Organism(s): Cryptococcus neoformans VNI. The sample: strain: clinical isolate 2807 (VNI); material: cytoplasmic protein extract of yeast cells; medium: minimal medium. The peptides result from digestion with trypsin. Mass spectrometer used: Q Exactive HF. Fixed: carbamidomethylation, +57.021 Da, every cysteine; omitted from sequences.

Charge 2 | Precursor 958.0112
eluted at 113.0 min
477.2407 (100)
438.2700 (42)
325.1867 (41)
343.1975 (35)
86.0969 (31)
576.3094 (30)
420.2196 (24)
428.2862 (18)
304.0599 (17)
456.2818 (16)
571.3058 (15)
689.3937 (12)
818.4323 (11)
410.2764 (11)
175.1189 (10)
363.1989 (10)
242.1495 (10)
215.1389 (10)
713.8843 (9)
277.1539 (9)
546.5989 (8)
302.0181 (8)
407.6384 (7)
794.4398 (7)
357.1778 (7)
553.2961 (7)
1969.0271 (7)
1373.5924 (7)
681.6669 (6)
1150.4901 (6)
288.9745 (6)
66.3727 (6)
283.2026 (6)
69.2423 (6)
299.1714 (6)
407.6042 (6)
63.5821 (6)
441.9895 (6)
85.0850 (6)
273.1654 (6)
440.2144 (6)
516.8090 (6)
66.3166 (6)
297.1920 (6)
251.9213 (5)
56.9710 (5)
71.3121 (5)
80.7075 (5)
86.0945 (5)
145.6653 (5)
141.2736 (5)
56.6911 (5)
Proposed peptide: AGLTIDQIDAVELVGGSTR
Est. probability: 0.99
Modified residues: none | Chemical formula: C81H139N23O30 | Error: +1.1 ppm | Backbone bonds with an ion: 11 of 18 | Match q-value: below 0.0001 | Protein match: Heat shock 70kDa protein 4 (CNAG_06208, J9W2T4) | Residues: 328-346 | Taxon: Cryptococcus neoformans | Measured neutral mass: 1914.008 Da
Fragment assignments: [(175.1189, "y1"), (363.1989, "y3"), (420.2196, "y4"), (477.2407, "y5"), (576.3094, "y6"), (689.3937, "y7"), (818.4323, "y8"), (242.1495, "b3"), (343.1975, "b4"), (456.2818, "b5"), (571.3058, "b6"), (325.1867, "b4-H2O"), (438.2700, "b5-H2O"), (553.2961, "b6-H2O"), (794.4398, "b8-H2O"), (428.2862, "a5"), (215.1389, "internal LT"), (357.1778, "internal IDQ"), (86.0969, "L/I immonium")]